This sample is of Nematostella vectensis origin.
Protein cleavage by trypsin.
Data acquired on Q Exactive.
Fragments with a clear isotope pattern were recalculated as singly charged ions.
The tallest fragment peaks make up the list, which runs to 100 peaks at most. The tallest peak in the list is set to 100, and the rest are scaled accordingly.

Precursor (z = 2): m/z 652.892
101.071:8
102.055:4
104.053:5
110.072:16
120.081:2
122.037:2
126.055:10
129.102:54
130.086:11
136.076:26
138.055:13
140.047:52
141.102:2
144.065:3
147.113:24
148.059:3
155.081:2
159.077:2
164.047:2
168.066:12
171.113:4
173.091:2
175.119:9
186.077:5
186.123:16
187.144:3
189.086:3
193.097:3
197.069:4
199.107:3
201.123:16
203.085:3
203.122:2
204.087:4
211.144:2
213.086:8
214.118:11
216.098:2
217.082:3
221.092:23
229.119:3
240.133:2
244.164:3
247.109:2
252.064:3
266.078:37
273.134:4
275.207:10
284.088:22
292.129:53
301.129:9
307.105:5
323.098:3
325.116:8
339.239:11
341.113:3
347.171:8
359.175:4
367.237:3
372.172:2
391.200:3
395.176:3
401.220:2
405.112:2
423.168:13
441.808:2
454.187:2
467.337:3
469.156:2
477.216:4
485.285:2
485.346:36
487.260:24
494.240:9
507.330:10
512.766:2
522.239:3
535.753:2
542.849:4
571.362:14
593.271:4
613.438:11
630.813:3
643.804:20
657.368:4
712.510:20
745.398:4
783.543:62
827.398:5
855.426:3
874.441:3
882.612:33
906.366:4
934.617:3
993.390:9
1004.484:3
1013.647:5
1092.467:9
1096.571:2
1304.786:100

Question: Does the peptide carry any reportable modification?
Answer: No, nothing to report.

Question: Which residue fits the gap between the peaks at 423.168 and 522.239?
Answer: Gap: 99.071 | Match: valine (V) | Residue mass: 99.068

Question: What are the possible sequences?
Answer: YGAMVAVKPIKK
Probability: 0.99
Other contenders: n/a

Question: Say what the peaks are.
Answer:
mz,ion
147.113,y1
275.207,y2
485.346,y4
613.438,y5
712.510,y6
783.543,y7
882.612,y8
441.808,y8 2+
1013.647,y9
507.330,y9 2+
542.849,y10 2+
571.362,y11 2+
221.092,b2
292.129,b3
423.168,b4
522.239,b5
593.271,b6
129.102,y1-H2O
130.086,y1-NH3
193.097,a2
395.176,a4
494.240,a5
339.239,internal KPI
359.175,internal GAMV
401.220,internal MVAV
104.053,immonium M
136.076,immonium Y